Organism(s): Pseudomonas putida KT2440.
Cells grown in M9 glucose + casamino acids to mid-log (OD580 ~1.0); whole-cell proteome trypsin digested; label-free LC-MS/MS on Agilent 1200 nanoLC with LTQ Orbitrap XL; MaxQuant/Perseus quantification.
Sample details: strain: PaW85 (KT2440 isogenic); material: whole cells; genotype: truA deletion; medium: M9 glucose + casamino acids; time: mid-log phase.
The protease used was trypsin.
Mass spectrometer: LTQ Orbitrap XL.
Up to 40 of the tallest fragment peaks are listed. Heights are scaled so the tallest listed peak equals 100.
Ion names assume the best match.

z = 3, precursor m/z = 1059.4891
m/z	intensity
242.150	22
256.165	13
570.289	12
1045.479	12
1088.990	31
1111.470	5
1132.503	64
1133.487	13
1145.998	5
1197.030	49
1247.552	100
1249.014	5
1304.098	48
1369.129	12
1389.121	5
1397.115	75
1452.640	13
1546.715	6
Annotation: 1111.470 [y9], 1546.715 [y14], 1045.479 [y19^2+], 1088.990 [y20^2+ +S], 1132.503 [y21^2+ +S], 1197.030 [y22^2+ +E], 1247.552 [y23^2+ +T], 1304.098 [y24^2+ +L], 1397.115 [y26^2+ +GE], 256.165 [b3 +AAI], 570.289 [b6 +QGE], 1452.640 [y27-NH3^2+], 242.150 [internal IQ]
Ranked matches:
- AAIQGELTESSTNEQAGAGIHQC(cam)TAEEFAR | 90%
Mods: carbamidomethylation on C23; Matched intensity: 92%; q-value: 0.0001; Source protein: 2-oxo-4-hydroxy-4-carboxy-5-ureidoimidazoline decarboxylase (pucL, Q88F12); Location: 80-109; Order not shown by the fragments: A1-I3, G5-E6, T12-A16, G17-H21, Q22-R30